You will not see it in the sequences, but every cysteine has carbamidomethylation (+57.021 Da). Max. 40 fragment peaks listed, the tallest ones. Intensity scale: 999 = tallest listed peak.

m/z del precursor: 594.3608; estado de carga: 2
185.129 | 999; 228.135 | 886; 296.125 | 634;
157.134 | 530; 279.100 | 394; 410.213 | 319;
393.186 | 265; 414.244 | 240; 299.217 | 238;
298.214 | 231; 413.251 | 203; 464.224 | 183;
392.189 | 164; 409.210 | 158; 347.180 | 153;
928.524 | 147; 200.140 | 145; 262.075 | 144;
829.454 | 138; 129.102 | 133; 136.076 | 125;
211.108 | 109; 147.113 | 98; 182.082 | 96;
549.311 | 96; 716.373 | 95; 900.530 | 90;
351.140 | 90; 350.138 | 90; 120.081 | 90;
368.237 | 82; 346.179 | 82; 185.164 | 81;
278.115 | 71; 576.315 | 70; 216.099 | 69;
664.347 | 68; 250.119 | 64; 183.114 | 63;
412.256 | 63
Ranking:
* YRPGLELVLK [probable]
Mods: none | Chemical formula: C56H94N14O14 | Monoisotopic mass: 1186.7074 Da | Mass error: -0.3 ppm | Share of listed intensity explained: 10% | Backbone bonds with an ion: 4 of 9 | Protein's organism: Mus musculus | Precursor neutral mass: 1186.707 Da | Residues the ladder does not order: Y1-E6
Assignments:
129.10 → y1-H2O
136.08 → Y immonium
147.11 → y1
716.37 → b6
829.45 → b7
900.53 → a8
928.52 → b8

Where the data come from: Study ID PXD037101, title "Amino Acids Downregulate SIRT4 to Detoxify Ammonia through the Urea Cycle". Organism(s): Mus musculus. The sample: material: liver; extract: carbamyl-lysine peptide immunoenrichment. Digestion: trypsin. Tandem mass spectra were obtained on Orbitrap Fusion Lumos by means of HCD fragmentation.